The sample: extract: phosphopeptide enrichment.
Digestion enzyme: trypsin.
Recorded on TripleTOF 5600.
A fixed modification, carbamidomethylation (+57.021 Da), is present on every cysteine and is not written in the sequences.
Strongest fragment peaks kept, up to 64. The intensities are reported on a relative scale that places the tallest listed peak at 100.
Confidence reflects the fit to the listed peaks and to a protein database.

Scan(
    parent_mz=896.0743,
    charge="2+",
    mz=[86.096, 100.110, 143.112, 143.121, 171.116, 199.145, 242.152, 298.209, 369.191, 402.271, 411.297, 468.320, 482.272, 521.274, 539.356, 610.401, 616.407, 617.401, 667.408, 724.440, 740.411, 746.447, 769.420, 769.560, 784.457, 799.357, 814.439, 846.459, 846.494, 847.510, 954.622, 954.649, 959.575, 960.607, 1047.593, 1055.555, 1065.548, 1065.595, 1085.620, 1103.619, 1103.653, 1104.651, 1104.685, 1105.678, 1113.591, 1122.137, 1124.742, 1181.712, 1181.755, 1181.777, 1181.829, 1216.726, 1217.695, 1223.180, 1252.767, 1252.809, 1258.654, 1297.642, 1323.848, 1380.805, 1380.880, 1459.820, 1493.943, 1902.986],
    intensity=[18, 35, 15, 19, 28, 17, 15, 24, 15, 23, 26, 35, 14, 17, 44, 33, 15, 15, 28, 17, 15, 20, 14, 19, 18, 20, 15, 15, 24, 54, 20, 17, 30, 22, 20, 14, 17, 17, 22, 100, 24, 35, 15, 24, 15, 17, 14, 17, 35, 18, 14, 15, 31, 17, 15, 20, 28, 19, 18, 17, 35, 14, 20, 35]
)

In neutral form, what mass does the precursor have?
Applying (m/z − 1.00728) × 2 yields 1790.134 Da.

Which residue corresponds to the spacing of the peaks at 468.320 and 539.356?
The observed gap, 71.036, agrees with the residue mass of alanine (A), 71.037.

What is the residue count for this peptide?
The peptide has 19 residues.

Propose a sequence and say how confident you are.
[+28.0313]-VAVLGAAGGIGQALALLLK[+28.0313]
Posterior probability: 90%
Other candidates: n/a

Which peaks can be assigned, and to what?
769.560 y7; 954.622 y9; 1124.742 y11; 1181.755 y12; 1252.809 y13; 1323.848 y14; 1380.880 y15; 1493.943 y16; 199.145 b2; 298.209 b3; 411.297 b4; 468.320 b5; 539.356 b6; 610.401 b7; 667.408 b8; 724.440 b9; 100.110 a1; 242.152 int. LGA; 86.096 imm L/I